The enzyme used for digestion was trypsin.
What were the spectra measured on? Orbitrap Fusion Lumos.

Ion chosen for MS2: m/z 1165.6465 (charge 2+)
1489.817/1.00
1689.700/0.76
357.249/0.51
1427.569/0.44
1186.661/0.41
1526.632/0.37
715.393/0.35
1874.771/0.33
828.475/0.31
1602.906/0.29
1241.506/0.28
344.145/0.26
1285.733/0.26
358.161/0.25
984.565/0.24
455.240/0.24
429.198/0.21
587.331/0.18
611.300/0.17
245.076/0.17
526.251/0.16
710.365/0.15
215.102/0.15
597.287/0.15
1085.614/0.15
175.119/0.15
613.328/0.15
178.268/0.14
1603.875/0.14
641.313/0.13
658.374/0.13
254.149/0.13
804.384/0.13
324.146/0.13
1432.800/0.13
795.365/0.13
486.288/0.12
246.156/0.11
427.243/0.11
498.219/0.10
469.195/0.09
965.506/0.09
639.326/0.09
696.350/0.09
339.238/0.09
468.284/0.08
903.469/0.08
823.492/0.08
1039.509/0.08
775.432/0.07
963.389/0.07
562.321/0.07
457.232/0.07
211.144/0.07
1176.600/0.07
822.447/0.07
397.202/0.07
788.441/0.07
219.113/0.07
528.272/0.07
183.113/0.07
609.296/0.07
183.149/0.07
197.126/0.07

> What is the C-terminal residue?
Lysine (K)

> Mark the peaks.
357.249 y3 +PLK, 486.288 y4 +E, 587.331 y5 +T, 658.374 y6 +A, 715.393 y7 +G, 828.475 y8 +L, 984.565 y10 +GV, 1085.614 y11 +T, 1186.661 y12 +T, 1285.733 y13 +V, 1432.800 y14 +F, 1489.817 y15 +G, 1602.906 y16 +L, 215.102 b2 +VD, 344.145 b3 +E, 457.232 b4 +L, 528.272 b5 +A, 339.238 y3-H2O, 468.284 y4-H2O, 597.287 b6-H2O, 710.365 b7-H2O, 183.149 internal PL-CO, 211.144 internal PL, 245.076 internal DE, 358.161 internal DEL, 429.198 internal DELA

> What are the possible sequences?
VDELASLLGFVTTGVLGATEPLK
Confidence: 0.99
Looks chimeric with: AFVHWYVGEGMEEGEFSEAR (2+, m/z 1165.51): 175.119 y1, 219.113 b2, 246.156 y2, 455.240 b4, 609.296 y5, 641.313 b5, 795.365 y7, 804.384 b6, 1241.506 y11, 1427.569 y13, 1526.632 y14, 1689.700 y15